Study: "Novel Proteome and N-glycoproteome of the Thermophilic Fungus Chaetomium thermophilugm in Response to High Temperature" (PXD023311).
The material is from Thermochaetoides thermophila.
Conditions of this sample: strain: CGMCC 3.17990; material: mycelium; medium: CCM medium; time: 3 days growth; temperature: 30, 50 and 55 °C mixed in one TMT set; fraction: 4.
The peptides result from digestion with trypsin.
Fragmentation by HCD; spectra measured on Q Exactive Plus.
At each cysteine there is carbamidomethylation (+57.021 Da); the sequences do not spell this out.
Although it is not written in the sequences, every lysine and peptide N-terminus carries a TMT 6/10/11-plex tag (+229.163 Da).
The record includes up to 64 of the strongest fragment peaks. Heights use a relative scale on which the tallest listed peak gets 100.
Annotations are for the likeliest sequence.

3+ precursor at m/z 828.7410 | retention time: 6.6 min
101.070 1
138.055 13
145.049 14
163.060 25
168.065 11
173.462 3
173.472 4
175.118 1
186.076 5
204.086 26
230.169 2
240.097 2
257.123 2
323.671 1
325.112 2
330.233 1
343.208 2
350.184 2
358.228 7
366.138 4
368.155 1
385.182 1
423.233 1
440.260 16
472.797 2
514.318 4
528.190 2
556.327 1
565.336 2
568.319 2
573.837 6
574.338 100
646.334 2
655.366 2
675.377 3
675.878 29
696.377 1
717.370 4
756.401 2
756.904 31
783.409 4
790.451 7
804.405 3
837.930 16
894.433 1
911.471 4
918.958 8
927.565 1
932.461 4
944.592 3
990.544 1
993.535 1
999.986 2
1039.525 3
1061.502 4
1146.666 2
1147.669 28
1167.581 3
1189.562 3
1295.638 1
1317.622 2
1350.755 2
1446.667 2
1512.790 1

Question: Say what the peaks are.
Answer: y1 = 175.12, y3 = 343.21, y4 = 440.26, y5 = 568.32, y6 = 696.38, y7 = 783.41, y8 = 911.47, y9 = 1039.53, y10 = 1167.58, y11 = 1295.64, b2 = 358.23, b5 = 646.33, b6 = 717.37, b7 = 804.41, b8 = 932.46, b9 = 1061.50, b10 = 1189.56, b11 = 1317.62, y4-NH3 = 423.23, y8-NH3 = 894.43, a2 = 330.23, immonium Q = 101.07, intact tag = 230.17

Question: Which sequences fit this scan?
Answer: AGSNSASQEQQQQQSQQPPAR
Conf.: 0.99

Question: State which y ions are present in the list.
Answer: y1, y3, y4, y5, y6, y7, y8, y9, y10 and y11.

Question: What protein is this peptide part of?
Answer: Putative GTP binding protein (CTHT_0027820, G0S788, Chaetomium thermophilum), residues 98 to 118.